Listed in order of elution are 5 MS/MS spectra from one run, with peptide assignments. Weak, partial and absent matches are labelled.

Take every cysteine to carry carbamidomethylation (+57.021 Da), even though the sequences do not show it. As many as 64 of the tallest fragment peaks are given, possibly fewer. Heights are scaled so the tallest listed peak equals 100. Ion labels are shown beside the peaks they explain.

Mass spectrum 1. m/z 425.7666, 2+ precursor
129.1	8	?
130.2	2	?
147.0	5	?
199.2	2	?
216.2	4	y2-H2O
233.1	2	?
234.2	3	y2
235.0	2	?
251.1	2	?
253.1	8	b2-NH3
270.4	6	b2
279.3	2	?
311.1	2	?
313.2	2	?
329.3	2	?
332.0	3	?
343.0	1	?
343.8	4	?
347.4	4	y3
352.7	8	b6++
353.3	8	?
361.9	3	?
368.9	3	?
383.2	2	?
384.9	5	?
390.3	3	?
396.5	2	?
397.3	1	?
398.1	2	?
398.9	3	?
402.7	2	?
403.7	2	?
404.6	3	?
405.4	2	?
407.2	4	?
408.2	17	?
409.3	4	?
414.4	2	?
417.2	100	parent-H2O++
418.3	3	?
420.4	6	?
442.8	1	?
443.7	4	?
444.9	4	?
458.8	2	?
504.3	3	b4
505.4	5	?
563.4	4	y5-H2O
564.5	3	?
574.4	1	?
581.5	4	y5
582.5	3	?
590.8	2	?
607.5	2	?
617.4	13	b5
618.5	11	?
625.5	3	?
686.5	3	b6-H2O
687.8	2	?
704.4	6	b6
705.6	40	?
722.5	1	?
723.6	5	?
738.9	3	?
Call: LRPHISK, probability 40%; else LRPHLSK, probability 20%
Leucine and isoleucine cannot be told apart here.

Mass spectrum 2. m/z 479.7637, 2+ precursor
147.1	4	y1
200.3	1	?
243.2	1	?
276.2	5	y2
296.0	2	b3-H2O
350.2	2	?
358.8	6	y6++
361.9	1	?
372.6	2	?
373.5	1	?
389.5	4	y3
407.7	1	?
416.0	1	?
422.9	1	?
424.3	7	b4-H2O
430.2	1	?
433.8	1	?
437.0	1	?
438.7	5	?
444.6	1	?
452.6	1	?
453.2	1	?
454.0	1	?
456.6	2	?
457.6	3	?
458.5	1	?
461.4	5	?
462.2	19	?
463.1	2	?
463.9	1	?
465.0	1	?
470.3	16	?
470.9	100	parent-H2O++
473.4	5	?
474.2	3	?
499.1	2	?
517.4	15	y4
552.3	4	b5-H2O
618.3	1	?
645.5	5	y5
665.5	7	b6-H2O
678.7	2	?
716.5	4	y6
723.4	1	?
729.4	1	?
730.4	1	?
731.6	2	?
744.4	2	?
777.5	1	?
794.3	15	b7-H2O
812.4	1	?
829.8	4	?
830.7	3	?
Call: ELAQQIEK, probability 98%

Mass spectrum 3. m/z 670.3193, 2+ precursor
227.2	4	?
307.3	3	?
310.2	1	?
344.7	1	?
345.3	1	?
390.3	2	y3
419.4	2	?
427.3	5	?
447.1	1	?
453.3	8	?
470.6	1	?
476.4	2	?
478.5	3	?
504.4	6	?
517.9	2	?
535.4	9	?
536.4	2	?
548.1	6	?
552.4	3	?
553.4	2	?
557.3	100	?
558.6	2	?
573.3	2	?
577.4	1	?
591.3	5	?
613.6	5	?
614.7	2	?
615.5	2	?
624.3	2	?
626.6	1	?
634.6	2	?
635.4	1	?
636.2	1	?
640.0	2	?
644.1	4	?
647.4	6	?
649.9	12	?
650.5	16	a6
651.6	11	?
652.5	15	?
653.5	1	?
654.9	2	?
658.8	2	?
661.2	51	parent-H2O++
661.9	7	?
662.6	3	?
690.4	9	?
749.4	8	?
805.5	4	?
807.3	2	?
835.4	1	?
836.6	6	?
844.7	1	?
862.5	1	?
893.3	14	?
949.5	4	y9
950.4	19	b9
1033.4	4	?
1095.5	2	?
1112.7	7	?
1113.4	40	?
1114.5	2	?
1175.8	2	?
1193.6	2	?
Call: MKMISSASNENK, probability 60%

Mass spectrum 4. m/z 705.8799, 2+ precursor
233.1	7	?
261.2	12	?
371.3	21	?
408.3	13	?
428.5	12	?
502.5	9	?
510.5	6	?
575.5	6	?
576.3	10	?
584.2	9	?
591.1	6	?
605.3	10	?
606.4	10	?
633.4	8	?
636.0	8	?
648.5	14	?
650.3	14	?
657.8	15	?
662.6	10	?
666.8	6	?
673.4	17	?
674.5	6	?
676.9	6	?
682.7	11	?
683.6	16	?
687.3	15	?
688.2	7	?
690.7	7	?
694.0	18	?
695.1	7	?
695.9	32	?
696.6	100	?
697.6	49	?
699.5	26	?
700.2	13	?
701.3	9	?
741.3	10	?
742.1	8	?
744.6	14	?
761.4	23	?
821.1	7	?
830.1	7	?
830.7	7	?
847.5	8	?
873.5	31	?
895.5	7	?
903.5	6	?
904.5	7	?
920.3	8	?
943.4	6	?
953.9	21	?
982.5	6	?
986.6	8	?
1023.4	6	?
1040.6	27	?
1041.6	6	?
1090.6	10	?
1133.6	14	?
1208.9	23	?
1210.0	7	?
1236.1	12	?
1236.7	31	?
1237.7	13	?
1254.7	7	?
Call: not identified

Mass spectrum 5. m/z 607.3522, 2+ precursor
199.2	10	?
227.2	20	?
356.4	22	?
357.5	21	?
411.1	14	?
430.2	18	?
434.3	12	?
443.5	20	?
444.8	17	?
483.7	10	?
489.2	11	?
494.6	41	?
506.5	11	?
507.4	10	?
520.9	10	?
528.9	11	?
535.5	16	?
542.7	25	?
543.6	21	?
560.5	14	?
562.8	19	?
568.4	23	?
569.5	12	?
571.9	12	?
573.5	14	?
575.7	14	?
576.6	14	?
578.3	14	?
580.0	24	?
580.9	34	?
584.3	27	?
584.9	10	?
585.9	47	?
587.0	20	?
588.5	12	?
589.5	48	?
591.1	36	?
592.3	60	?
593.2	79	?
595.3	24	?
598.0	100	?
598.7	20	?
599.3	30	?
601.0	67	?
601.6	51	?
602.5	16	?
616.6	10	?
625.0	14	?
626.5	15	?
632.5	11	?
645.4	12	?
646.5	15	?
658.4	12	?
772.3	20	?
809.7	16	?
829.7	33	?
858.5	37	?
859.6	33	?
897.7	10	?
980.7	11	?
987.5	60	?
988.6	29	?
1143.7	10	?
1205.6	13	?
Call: no confident match

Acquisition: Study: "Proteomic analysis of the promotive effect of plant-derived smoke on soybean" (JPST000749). Conditions of this sample: organism: Glycine max (soybean). The protease here was trypsin. MS instrument: LTQ Orbitrap. MS2 resolution: low (0.5 m/z tolerance).